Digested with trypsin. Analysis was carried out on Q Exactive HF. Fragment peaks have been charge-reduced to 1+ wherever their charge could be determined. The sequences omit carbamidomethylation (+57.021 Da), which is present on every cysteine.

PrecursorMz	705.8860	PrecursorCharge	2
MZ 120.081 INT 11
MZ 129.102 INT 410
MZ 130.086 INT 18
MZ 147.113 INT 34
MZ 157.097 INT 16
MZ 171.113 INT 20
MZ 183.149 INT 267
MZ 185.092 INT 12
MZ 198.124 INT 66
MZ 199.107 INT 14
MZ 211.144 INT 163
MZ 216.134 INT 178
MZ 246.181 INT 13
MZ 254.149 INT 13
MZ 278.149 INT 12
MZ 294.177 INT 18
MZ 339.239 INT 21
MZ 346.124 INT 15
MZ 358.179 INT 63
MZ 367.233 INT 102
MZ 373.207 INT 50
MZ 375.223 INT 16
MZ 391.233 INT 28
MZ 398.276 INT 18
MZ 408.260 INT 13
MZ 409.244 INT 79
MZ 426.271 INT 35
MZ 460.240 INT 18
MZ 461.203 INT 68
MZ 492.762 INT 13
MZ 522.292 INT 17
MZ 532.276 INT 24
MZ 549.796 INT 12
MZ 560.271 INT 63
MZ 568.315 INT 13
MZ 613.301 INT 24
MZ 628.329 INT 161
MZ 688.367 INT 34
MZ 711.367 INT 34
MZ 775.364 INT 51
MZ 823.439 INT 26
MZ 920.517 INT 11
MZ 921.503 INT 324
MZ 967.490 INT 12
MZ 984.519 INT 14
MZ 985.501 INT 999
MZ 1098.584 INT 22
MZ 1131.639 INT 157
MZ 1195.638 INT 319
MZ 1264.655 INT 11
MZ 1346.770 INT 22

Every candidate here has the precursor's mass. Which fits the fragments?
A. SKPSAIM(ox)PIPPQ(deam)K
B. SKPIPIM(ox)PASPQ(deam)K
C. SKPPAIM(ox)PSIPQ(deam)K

SKPIPIM(ox)PASPQ(deam)K (B).

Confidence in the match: 0.98
Ions assigned:
147.113 y1 +K
373.207 y3 +PQ(deam)
460.240 y4 +S
628.329 y6 +PA
775.364 y7 +M(ox)
985.501 y9 +PI
1098.584 y10 +I
549.796 y10 2+
1195.638 y11 +P
216.134 b2 +SK
426.271 b4 +PI
568.315 b11 2+
1264.655 b12 +Q(deam)
129.102 y1-H2O
130.086 y1-NH3
711.367 y7-CH4SO
921.503 y9-CH4SO
967.490 y9-H2O
1131.639 y11-CH4SO
198.124 b2-H2O
199.107 b2-NH3
408.260 b4-H2O
409.244 b4-NH3
398.276 a4
157.097 int SP-CO
183.149 int PI-CO
185.092 int SP
211.144 int PI
339.239 int KPI
358.179 int PIM(ox)
613.301 int PIM(ox)PAS